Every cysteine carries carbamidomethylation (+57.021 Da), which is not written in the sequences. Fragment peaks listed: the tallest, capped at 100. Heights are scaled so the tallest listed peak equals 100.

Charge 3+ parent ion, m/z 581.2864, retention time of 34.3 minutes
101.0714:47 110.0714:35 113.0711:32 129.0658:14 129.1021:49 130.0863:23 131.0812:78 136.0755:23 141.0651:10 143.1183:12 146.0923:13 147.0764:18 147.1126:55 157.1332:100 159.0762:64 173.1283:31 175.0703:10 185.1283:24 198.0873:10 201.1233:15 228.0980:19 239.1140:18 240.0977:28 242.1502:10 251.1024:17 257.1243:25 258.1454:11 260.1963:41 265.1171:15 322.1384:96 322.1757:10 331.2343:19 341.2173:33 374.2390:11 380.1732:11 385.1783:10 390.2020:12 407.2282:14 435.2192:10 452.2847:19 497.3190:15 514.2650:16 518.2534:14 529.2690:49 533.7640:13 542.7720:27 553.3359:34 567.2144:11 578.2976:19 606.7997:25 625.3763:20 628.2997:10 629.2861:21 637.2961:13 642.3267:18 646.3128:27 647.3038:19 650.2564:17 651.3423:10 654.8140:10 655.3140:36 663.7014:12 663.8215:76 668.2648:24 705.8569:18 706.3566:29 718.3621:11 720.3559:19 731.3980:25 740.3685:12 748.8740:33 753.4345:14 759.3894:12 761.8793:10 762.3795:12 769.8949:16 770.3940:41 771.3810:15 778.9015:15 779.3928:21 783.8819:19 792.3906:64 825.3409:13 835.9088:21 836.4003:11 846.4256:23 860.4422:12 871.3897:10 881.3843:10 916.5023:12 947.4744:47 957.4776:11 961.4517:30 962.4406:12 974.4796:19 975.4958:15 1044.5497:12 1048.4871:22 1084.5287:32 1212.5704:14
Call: ASSGINGAHTDTQQNLK, 99%
Intensity explained: 38%; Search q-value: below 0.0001; Observed mass: 1740.837 Da; Order taken from the database: G4-I5, G7-A8, T12-Q14
Identified fragments: a2+ 131.0812, y12++ 663.8215, b2+ 159.0762, y15++ 792.3906, y1+ 147.1126, y1-H2O+ 129.1021, imm Q 101.0714, y8+ 947.4744, y2+ 260.1963, y12-NH3++ 655.3140, imm H 110.0714, y14++ 748.8740, y9+ 1084.5287, y9++ 542.7720, y6+ 731.3980, y11++ 606.7997, y1-NH3+ 130.0863, y7+ 846.4256, y16++ 835.9088, b3-H2O+ 228.0980, y15-NH3++ 783.8819, y9-H2O++ 533.7640, y3+ 374.2390, internal-SGI 258.1454, b2-H2O+ 141.0651, y12-H2O++ 654.8140
Probable second peptide in the scan: ALQQQQQYQQRPPK, 3+, precursor 580.97. Ions: b2+ 185.1283, y3+ 341.2173, y4+ 497.3190, y5+ 625.3763, y6+ 753.4345, y7+ 916.5023, y8+ 1044.5497

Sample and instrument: Cleavage enzyme: trypsin. These are HCD spectra.